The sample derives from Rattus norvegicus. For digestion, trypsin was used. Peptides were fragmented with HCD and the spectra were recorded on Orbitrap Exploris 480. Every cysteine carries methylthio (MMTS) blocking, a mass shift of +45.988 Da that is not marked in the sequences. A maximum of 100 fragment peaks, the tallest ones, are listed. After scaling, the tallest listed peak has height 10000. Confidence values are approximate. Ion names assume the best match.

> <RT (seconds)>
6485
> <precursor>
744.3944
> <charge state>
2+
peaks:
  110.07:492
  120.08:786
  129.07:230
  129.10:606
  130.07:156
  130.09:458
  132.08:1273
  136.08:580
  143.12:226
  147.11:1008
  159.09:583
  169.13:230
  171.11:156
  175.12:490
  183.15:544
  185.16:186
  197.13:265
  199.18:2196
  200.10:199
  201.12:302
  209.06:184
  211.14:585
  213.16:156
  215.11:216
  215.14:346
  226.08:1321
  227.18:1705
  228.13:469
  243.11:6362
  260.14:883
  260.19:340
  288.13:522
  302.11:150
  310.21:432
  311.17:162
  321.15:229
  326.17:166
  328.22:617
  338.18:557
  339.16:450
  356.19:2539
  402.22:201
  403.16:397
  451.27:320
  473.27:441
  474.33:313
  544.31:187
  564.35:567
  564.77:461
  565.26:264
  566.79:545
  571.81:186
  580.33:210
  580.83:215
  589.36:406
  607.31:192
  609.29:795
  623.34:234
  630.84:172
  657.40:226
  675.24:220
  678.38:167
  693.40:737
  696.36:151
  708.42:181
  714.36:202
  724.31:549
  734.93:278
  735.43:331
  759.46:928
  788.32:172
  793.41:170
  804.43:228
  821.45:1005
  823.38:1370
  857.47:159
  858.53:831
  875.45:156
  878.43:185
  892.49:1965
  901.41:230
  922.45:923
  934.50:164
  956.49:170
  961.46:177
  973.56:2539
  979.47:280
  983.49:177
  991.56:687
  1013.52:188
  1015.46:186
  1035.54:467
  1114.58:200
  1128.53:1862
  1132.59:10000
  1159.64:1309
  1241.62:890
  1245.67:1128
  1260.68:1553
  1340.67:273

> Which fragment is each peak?
y1: 175.12
int LP-CO: 183.15
int LV-CO: 185.16
int LP: 211.14
int LV: 213.16
a2: 215.11
b2-NH3: 226.08
b2: 243.11
int PLV: 310.21
b3-H2O: 338.18
b3-NH3: 339.16
b3: 356.19
y10²⁺: 566.79
y5: 609.29
y11²⁺: 623.34
y6: 724.31
y7: 823.38
y8: 922.45
y9: 1035.54
y10-H2O: 1114.58
y10: 1132.59
y11: 1245.67

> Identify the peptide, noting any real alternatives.
NQLPLVVDAICTR, confident

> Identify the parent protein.
Ankyrin repeat and FYVE domain containing 1 (Ankfy1, A0A8I5Y6Q8), residues 675 to 687 (other genes whose proteins hold it: 1).

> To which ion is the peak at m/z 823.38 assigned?
m/z 823.38 is identified as y7, representing the last 7 residues (VDAICTR), charge 1+.

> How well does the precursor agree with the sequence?
The expected m/z is 744.3891, making the error +7.1 ppm.

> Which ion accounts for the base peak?
The identity of the m/z 1132.59 peak is y10: the last 10 residues (PLVVDAICTR), charge 1+.